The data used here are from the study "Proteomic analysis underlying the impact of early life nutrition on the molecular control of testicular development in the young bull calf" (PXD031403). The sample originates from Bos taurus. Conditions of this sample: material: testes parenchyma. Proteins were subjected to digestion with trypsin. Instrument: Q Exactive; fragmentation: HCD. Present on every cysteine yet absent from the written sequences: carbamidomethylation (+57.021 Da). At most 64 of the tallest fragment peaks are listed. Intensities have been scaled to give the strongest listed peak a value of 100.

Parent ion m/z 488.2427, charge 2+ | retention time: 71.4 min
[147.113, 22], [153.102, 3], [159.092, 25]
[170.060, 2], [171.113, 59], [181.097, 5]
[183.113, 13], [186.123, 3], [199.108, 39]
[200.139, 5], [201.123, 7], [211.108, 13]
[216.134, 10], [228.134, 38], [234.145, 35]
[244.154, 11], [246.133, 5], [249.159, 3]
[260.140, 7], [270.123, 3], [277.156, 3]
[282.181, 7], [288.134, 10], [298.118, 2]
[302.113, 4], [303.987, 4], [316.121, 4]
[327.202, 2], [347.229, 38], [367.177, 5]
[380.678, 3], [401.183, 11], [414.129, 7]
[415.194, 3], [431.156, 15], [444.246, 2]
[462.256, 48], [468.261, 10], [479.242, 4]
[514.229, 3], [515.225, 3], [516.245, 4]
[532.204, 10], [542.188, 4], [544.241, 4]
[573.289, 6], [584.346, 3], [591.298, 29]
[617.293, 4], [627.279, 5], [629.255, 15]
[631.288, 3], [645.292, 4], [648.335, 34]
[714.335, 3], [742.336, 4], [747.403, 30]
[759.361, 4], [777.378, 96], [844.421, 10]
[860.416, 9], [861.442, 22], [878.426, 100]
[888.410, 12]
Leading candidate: PTWEDLSK - 0.99
Precursor mass error: -0.1 ppm
Share of listed intensity explained: 69%
Backbone bonds with an ion: 7 of 7
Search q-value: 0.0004
Source protein: Thioredoxin domain-containing protein 5 (TXNDC5, A0A3Q1LUG9)
Measured neutral mass: 974.471 Da
Peptide ends: one end was not made by the enzyme
Matched peaks: 878.43 [y7]; 777.38 [y6]; 171.11 [a2]; 462.26 [y4]; 199.11 [b2]; 347.23 [y3]; 234.15 [y2]; 591.30 [y5]; 159.09 [W immonium]; 147.11 [y1]; 629.26 [b5]; 431.16 [int WED]; 183.11 [int LS-H2O]; 216.13 [y2-H2O]; 288.13 [int TW]; 532.20 [int TWED]; 860.42 [y7-H2O]; 260.14 [int TW-CO]; 201.12 [int LS]; 573.29 [y5-H2O]; 181.10 [b2-H2O]; 367.18 [b3-H2O]; 759.36 [y6-H2O]; 544.24 [int WEDL]; 479.24 [p-H2O^2+]; 742.34 [b6]; 380.68 [y6-NH3^2+]; 514.23 [b4]; 270.12 [int TW-H2O]; 444.25 [y4-H2O]